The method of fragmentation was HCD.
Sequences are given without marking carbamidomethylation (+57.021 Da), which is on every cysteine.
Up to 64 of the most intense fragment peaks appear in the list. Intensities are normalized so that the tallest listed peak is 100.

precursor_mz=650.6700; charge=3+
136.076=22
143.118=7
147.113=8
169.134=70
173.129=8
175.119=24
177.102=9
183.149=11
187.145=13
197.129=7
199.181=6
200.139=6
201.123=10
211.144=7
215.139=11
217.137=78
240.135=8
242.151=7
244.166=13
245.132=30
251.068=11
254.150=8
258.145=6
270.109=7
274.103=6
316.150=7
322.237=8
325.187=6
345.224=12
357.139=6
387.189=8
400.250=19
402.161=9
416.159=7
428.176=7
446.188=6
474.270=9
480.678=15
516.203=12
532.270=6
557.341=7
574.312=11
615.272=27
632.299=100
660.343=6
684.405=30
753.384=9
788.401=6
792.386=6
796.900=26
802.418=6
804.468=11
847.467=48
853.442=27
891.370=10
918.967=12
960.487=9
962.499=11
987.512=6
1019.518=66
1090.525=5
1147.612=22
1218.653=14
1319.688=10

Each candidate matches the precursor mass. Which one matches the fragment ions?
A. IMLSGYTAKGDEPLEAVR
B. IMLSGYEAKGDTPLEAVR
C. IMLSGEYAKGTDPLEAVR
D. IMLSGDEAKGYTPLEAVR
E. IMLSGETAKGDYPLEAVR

The peptide is IMLSGETAKGDYPLEAVR (E). Matched b and y ions by option: 9 for A, 9 for B, 11 for C, 9 for D and 16 for E.

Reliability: secure, 99%
Annotated peaks:
136.076: immonium Y
173.129: LS-CO internal
175.119: y1
183.149: PL-CO internal
200.139: AK internal
201.123: LS internal
211.144: PL internal
217.137: a2
240.135: LSG-H2O internal
245.132: b2
258.145: LSG internal
274.103: SGE internal
345.224: y3
387.189: LSGE internal
474.270: y4
574.312: y10²⁺
684.405: y6
753.384: y14²⁺
796.900: y15²⁺
847.467: y7
853.442: y16²⁺
918.967: y17²⁺
962.499: y8
1019.518: y9
1147.612: y10
1218.653: y11
1319.688: y12